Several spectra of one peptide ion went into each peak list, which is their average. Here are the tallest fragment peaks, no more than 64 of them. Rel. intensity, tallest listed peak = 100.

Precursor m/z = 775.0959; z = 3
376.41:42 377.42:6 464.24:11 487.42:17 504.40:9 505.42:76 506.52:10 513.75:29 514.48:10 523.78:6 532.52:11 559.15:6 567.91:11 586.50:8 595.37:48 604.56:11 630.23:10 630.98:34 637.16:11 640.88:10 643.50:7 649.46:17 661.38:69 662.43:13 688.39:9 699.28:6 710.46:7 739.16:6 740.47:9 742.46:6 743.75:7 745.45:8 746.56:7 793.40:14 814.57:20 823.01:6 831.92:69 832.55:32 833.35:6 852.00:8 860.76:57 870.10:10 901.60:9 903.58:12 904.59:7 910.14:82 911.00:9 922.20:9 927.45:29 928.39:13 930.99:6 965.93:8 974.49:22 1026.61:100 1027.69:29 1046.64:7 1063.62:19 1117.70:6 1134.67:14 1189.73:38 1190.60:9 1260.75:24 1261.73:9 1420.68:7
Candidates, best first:
1) (+229.16)-LTLADALVYAC(+57.02)NQGVEK(+229.16)	near certain, 99%
Monoisotopic mass: 2322.2659 Da
Explained intensity: 75%
Ion assignments:
  376.41 y1
  377.42 y1 iso1
  487.42 y2-H2O
  505.42 y2
  506.52 y2 iso1
  513.75 b8++
  532.52 y7++
  567.91 y8++
  595.37 b9++
  604.56 y3
  630.98 b10++
  643.50 y4-H2O
  649.46 y9++
  661.38 y4
  662.43 y4 iso1
  814.57 b6
  823.01 b13-H2O++
  831.92 b13++
  860.76 b14++
  903.58 y6
  904.59 y6 iso1
  910.14 b15++
  974.49 b16++
  1026.61 b8
  1027.69 b8 iso1
  1046.64 y7-NH3
  1063.62 y7
  1117.70 y8-NH3
  1134.67 y8
  1189.73 b9
  1190.60 b9 iso1
  1260.75 b10
  1261.73 b10 iso1

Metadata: Organism(s): Zea mays. Tandem mass spectra were obtained by CID. MS2 resolution: low (0.5 m/z tolerance).